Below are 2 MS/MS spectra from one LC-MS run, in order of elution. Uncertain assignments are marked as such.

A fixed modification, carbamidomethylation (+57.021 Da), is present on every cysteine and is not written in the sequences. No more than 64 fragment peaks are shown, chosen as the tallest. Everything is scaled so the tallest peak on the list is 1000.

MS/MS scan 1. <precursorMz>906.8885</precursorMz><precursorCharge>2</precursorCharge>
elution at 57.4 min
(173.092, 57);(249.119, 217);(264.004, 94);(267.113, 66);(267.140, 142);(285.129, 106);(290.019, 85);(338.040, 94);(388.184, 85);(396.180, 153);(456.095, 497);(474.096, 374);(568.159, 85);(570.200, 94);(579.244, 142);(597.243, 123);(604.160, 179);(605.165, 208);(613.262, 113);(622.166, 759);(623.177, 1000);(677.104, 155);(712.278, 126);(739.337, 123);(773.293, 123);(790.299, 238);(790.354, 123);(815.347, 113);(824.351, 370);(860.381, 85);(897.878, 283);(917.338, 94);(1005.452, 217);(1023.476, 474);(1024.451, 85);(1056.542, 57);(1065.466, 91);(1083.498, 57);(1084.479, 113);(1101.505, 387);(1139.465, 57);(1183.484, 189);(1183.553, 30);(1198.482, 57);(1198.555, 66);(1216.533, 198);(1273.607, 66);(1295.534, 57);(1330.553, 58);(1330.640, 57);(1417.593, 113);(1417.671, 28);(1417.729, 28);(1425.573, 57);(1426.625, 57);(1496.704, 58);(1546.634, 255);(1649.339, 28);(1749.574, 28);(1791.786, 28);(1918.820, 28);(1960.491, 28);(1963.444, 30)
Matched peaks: 396.18 (y3 +ETF) | 597.24 (y6 +GGS) | 712.28 (y7 +D) | 1023.48 (y10 +PTI) | 1183.48 (y11 +C) | 1425.57 (y13 +NQ) | 388.18 (b5) | 790.30 (b8 +NQC) | 1101.51 (b11 +PTI) | 1216.53 (b12 +D) | 1330.55 (b14 +GG) | 1417.59 (b15 +S) | 1546.63 (b16 +E) | 249.12 (y2-H2O) | 579.24 (y6-H2O) | 1005.45 (y10-H2O) | 613.26 (b7-NH3) | 773.29 (b8-NH3) | 1083.50 (b11-H2O) | 1084.48 (b11-NH3) | 897.88 (precursor-H2O++)
Possible sequences:
- GTGTANQCPTIDGGSETF (prob. 90%)
Molecular formula: C73H113N21O31S | Theoretical neutral mass: 1811.7632 Da | Share of listed intensity explained: 39% | Bond coverage: 8 of 17 | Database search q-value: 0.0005 | Observed mass: 1811.762 Da | Cleavage: one end was not made by the enzyme | Order taken from the database: G1-A5, N6-Q7, P9-I11, T17-F18

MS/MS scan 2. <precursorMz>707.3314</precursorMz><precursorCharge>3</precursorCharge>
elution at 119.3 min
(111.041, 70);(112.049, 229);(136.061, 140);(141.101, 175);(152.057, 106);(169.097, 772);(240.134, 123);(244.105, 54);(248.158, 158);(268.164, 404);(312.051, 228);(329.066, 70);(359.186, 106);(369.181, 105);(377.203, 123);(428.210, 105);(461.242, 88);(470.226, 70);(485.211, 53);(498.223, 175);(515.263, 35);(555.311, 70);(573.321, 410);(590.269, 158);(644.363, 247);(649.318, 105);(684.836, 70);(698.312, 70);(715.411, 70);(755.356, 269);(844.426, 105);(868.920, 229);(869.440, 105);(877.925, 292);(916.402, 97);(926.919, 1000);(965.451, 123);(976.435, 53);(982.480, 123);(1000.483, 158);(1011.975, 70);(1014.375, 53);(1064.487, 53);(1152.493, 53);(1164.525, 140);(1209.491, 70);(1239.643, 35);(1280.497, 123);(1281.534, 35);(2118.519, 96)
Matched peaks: 248.16 (y2 +TK) | 377.20 (y3 +E) | 573.32 (y5 +PV) | 644.36 (y6 +A) | 715.41 (y7 +A) | 844.43 (y8 +E) | 926.92 (y17++) | 976.44 (y18++ +V) | 1011.98 (y19++ +A) | 169.10 (b2 +PA) | 268.16 (b3 +V) | 359.19 (y3-H2O) | 555.31 (y5-H2O) | 1000.48 (y10-H3PO4) | 877.93 (y17-H3PO4++) | 141.10 (a2) | 240.13 (internal PAA)
Possible sequences:
- PAVPAAEEEKS(ph)SEAAPVETK (prob. 50%)
- PAVPAAEEEKSS(ph)EAAPVETK (prob. 50%)
The peaks do not settle the modification site.
Observed mass: 2118.972 Da

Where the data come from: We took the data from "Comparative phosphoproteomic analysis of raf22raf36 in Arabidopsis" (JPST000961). The origin of the sample is Arabidopsis thaliana. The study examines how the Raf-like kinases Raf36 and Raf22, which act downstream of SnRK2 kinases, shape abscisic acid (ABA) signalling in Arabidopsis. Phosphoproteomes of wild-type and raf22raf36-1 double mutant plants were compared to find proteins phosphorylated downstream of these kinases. Phosphopeptide-enriched protein digests from Arabidopsis plants analysed by LC-MS/MS on a TripleTOF 5600. Proteins were digested with trypsin. Acquisition was done on TripleTOF 5600.